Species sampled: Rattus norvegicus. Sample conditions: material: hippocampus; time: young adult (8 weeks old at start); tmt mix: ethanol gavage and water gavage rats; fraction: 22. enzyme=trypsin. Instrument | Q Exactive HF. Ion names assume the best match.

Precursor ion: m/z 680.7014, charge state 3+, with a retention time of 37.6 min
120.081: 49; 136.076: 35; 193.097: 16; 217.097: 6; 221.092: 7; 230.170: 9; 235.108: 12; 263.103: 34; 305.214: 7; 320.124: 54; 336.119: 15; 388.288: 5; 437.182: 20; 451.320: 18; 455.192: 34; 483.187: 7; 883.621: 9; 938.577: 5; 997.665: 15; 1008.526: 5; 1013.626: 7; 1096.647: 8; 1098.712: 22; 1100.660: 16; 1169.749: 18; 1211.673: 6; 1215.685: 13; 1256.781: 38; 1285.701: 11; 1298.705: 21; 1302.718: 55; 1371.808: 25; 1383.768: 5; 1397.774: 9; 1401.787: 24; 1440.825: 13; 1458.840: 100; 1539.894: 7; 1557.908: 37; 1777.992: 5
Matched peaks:
451.320: y1
883.621: y2
997.665: y3
1098.712: y4
1169.749: y5
1256.781: y6
1371.808: y7
1458.840: y8
1557.908: y9
1777.992: y11
263.103: b2
320.124: b3
483.187: b4
1440.825: y8-H2O
1539.894: y9-H2O
235.108: a2
455.192: a4
193.097: GY-CO internal
221.092: GY internal
336.119: DGY internal
120.081: Imm-F
136.076: Imm-Y
305.214: whole tag
Best hit: FDGYVSDSATNK[TMTpro]K[TMTpro]
How sure: 0.99
Elemental formula: C78[13C]14H144N18[15N]4O29 | Monoisotopic mass: 2039.0821 Da | Precursor mass error: +0.1 ppm | Intensity explained: 72% | Cleavages seen: 11 of 12 | Source protein: Long-chain fatty acid transport protein 1 (Slc27a1, P97849) | Measured neutral mass: 2039.082 Da